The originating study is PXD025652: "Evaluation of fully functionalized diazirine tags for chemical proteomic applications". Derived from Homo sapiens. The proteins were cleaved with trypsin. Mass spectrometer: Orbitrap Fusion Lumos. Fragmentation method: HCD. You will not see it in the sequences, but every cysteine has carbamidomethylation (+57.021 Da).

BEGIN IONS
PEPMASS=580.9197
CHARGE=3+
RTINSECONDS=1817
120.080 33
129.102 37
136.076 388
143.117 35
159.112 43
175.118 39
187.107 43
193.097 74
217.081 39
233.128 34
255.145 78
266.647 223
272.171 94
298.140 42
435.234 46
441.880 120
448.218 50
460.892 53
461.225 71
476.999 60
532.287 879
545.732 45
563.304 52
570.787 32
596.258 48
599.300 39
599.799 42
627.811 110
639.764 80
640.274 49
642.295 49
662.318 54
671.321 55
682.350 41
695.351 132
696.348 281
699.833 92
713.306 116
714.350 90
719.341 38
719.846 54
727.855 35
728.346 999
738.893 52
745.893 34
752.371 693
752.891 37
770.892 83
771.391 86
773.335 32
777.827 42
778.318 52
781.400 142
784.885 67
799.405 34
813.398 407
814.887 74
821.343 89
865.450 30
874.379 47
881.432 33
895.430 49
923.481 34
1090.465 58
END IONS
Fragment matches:
y1 175.118
y4 448.218
y6 642.295
y7 773.335
y8 874.379
y10 1090.465
y10²⁺ 545.732
y11²⁺ 596.258
y12²⁺ 639.764
y13²⁺ 713.306
y14²⁺ 777.827
y15²⁺ 821.343
b2 187.107
b3-H2O 298.140
a2 159.112
imm F 120.080
Rank 1: VSEFSTSETMGHSADR
Match confidence: 90%
Mass error: -2.8 ppm | Intensity explained: 12% | Protein match: Trifunctional enzyme subunit beta, mitochondrial (HADHB, P55084) | Protein positions: 214-229 | Protein's organism: Homo sapiens | Cleavage: one end was not made by the enzyme | Order taken from the database: S7-E8, G11-H12, S13-D15